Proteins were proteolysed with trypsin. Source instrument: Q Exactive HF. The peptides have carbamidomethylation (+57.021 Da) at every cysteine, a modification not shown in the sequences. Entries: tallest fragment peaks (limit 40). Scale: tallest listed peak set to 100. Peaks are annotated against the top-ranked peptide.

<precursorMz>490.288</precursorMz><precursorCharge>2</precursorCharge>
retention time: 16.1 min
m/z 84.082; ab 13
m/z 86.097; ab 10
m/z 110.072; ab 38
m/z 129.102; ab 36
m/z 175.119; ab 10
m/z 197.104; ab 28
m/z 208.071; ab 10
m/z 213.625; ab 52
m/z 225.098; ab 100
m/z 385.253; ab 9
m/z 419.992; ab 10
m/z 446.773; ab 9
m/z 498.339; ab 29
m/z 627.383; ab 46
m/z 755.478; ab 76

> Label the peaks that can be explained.
84.082 is imm(K-NH3), 86.097 is imm(L/I), 110.072 is imm(H), 175.119 is y1+, 197.104 is a2+, 225.098 is b2+, 385.253 is y3+, 446.773 is y7++, 498.339 is y4+, 627.383 is y5+, 755.478 is y6+

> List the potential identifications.
SHKELPLR [confident, 99%]

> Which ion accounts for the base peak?
m/z 225.098 = b2+; the first 2 residues (SH), charge 1+.

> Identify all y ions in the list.
y1, y3, y4, y5, y6 and y7.